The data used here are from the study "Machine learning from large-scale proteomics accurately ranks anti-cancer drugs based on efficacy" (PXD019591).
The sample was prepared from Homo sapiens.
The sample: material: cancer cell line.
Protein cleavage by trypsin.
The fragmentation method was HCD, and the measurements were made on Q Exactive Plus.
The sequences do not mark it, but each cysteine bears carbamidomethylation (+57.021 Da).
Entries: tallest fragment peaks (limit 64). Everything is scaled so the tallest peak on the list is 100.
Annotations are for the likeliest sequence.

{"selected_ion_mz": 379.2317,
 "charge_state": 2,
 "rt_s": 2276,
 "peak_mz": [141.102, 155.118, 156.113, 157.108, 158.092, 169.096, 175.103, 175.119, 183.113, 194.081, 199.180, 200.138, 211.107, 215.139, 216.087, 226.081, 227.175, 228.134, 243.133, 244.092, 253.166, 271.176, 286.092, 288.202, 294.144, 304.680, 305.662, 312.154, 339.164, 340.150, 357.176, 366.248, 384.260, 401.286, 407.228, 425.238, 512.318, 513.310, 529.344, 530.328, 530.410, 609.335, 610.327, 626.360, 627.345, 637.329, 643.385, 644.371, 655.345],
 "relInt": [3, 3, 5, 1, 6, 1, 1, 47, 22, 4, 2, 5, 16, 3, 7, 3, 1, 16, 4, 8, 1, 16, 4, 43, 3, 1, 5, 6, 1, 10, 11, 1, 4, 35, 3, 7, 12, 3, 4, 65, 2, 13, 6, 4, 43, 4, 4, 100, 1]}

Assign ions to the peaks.
mz,ion
644.37,y6+
530.33,y4+
288.20,y2+
627.35,y6-NH3+
401.29,y3+
228.13,b3+
271.18,y2-NH3+
609.34,b6-NH3+
512.32,y4-H2O+
357.18,b4+
244.09,GGE internal
200.14,a3+
626.36,b6+
384.26,y3-NH3+
243.13,EL internal
215.14,EL-CO internal
226.08,GGE-H2O internal
339.16,b4-H2O+
304.68,b6-H2O++

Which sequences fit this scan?
  IGGELRI	0.98